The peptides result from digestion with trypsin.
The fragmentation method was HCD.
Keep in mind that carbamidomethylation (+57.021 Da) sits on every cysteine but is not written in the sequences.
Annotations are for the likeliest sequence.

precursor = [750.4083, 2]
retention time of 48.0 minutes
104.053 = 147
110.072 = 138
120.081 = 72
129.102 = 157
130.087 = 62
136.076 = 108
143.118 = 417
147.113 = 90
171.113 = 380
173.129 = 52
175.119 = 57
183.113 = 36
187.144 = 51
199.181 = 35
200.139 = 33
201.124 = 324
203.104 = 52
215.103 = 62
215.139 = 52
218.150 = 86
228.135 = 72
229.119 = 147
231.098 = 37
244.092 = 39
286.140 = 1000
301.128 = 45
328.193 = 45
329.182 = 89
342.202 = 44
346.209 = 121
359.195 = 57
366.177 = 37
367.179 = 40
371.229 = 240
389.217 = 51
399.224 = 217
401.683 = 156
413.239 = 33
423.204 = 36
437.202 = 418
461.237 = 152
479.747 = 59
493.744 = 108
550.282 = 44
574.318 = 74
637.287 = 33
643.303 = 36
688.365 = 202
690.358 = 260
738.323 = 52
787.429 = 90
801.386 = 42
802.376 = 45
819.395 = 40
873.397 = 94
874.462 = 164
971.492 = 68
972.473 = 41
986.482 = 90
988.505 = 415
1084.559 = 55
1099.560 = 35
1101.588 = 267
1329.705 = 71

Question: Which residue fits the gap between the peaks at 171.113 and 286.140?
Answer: Subtraction gives 115.027, which matches the residue mass of aspartate (D) (115.027).

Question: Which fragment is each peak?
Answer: y1-H2O (129.102) | y1-NH3 (130.087) | a2 (143.118) | y1 (147.113) | b2 (171.113) | y2-H2O (200.139) | y2-NH3 (201.124) | internal-VD (215.103) | y2 (218.150) | internal-IN (228.135) | internal-DI (229.119) | internal-DQ (244.092) | b3 (286.140) | y3-NH3 (329.182) | internal-DII (342.202) | y3 (346.209) | a4 (371.229) | b4 (399.224) | y4 (461.237) | y5 (574.318) | y6 (688.365) | y7 (787.429) | y8 (874.462) | y9 (988.505) | y10-NH3 (1084.559) | y10 (1101.588) | y12 (1329.705)

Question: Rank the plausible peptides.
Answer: AVDIINSVNLDQAK
ID confidence: secure, 99%

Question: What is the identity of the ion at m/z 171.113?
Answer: The ion at m/z 171.113 is b2, corresponding to the first 2 residues (AV), charge 1+.

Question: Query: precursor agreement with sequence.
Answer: The mass error is +1.9 ppm, as the calculated m/z is 750.4068.